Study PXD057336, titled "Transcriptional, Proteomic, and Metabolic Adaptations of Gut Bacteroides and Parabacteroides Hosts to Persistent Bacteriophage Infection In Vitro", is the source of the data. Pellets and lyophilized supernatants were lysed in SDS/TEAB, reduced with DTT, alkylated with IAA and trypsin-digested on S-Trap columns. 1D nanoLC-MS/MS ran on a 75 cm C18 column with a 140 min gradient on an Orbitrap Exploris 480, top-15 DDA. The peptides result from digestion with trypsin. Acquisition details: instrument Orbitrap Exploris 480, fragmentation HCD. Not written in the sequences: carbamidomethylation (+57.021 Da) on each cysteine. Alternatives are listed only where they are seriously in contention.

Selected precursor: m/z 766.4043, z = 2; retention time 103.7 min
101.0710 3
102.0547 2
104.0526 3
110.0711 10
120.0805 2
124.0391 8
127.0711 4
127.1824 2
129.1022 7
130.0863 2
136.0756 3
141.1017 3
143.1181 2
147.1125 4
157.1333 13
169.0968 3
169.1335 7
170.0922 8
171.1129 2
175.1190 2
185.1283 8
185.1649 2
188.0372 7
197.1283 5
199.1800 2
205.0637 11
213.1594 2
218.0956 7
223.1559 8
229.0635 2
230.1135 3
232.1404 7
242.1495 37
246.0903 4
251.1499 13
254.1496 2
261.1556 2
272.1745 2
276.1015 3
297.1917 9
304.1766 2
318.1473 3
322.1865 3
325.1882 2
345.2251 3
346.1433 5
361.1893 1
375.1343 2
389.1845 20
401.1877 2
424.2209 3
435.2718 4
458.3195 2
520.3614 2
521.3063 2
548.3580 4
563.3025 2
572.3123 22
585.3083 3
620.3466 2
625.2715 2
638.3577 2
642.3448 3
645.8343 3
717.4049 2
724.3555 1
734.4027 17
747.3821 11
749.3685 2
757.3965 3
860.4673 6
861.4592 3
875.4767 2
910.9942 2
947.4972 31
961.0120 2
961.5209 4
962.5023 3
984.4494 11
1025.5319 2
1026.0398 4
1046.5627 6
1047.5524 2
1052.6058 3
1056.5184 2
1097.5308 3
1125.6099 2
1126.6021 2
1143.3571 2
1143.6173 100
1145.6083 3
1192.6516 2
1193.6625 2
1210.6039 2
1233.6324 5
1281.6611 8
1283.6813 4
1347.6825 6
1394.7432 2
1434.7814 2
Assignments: -
Best hit: no reliable match
Measured neutral mass: 1530.794 Da